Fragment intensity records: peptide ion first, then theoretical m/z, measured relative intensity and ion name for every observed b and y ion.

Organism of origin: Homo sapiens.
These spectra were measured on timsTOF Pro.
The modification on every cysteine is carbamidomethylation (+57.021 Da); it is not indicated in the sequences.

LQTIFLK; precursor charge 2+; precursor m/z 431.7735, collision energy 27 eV
(343.198, 79) [b3]
(407.265, 81) [y3]
(603.350, 68) [b5]
(621.397, 100) [y5]
(716.434, 24) [b6]
(749.456, 98) [y6]

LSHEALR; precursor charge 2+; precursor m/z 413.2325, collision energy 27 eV
(338.182, 20) [b3]
(359.240, 87) [y3]
(488.283, 100) [y4]
(538.262, 19) [b5]
(625.342, 34) [y5]
(651.346, 36) [b6]
(712.374, 56) [y6]

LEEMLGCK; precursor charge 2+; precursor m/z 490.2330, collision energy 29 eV
(243.134, 83) [b2]
(307.143, 40) [y2]
(364.165, 30) [y3]
(372.177, 47) [b3]
(477.249, 44) [y4]
(503.217, 55) [b4]
(608.289, 24) [y5]
(737.332, 57) [y6]
(866.375, 100) [y7]

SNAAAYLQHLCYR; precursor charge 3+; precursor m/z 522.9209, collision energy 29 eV
(273.119, 30) [b3]
(306.152, 35) [y4 2+]
(338.182, 22) [y2]
(374.682, 52) [y5 2+]
(495.253, 34) [y7 2+]
(498.213, 29) [y3]
(576.785, 36) [y8 2+]
(611.297, 100) [y4]
(612.303, 54) [y9 2+]
(647.822, 50) [y10 2+]
(683.340, 46) [y11 2+]
(748.356, 60) [y5]
(819.400, 33) [b8]
(876.414, 42) [y6]
(989.499, 35) [y7]
(1152.562, 67) [y8]

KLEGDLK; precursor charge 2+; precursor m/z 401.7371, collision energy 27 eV
(242.186, 71) [b2]
(260.197, 73) [y2]
(428.250, 27) [b4]
(432.245, 40) [y4]
(543.277, 82) [b5]
(561.288, 65) [y5]
(656.361, 100) [b6]
(674.372, 68) [y6]

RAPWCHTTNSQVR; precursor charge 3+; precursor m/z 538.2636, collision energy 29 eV
(256.142, 65) [b4 2+]
(325.198, 70) [b3]
(404.687, 95) [b6 2+]
(455.211, 95) [b7 2+]
(471.741, 100) [y8 2+]
(489.278, 50) [y4]
(511.278, 41) [b4]
(603.321, 71) [y5]
(670.302, 60) [b11 2+]
(671.308, 48) [b5]
(704.369, 71) [y6]
(805.416, 98) [y7]
(808.367, 68) [b6]
(942.475, 65) [y8]
(1102.506, 50) [y9]

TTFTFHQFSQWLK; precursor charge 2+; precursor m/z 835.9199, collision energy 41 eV
(260.197, 100) [y2]
(350.171, 53) [b3]
(446.276, 26) [y3]
(451.219, 63) [b4]
(574.335, 33) [y4]
(661.367, 27) [y5]
(735.346, 53) [b6]
(863.405, 33) [b7]
(936.494, 36) [y7]
(1073.553, 5) [y8]
(1225.564, 23) [b10]

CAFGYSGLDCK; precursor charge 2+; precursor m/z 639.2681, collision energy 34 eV
(307.143, 78) [y2]
(379.143, 78) [b3]
(422.170, 78) [y3]
(679.308, 76) [y6]
(686.260, 43) [b6]
(899.393, 100) [y8]
(1046.461, 68) [y9]
(1117.498, 19) [y10]

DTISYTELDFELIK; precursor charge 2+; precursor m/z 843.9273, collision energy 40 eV
(217.082, 69) [b2]
(373.281, 5) [y3]
(417.198, 51) [b4]
(502.324, 49) [y4]
(649.392, 100) [y5]
(681.309, 48) [b6]
(764.419, 44) [y6]
(810.352, 30) [b7]
(877.503, 64) [y7]
(1006.546, 11) [y8]
(1107.593, 61) [y9]
(1270.656, 29) [y10]
(1357.689, 15) [y11]
(1470.773, 23) [y12]

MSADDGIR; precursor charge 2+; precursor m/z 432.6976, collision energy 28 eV
(288.203, 15) [y2]
(345.224, 34) [y3]
(460.251, 34) [y4]
(575.278, 38) [y5]
(646.315, 29) [y6]
(733.348, 100) [y7]

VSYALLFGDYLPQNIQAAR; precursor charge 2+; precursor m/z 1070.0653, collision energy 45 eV
(350.171, 41) [b3]
(445.252, 31) [y4]
(534.292, 77) [b5]
(558.336, 42) [y5]
(647.376, 40) [b6]
(672.379, 47) [y6]
(794.445, 46) [b7]
(800.437, 39) [y7]
(851.466, 23) [b8]
(897.490, 100) [y8]
(966.493, 33) [b9]
(1010.574, 51) [y9]
(1129.556, 36) [b10]
(1173.637, 38) [y10]
(1242.641, 29) [b11]
(1288.664, 15) [y11]
(1339.693, 19) [b12]
(1345.686, 27) [y12]
(1492.754, 30) [y13]

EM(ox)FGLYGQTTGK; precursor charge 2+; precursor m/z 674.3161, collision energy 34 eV
(406.230, 59) [y4]
(481.175, 7) [b4]
(534.288, 94) [y5]
(591.310, 100) [y6]
(754.373, 75) [y7]
(867.457, 7) [y8]
(924.479, 95) [y9]
(1071.547, 80) [y10]

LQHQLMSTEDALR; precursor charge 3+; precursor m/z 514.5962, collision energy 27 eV
(288.203, 56) [y2]
(359.240, 68) [y3]
(379.209, 37) [b3]
(474.267, 39) [y4]
(507.267, 56) [b4]
(603.310, 86) [y5]
(620.352, 67) [b5]
(704.357, 100) [y6]
(751.392, 34) [b6]
(791.389, 36) [y7]
(838.424, 44) [b7]
(922.430, 13) [y8]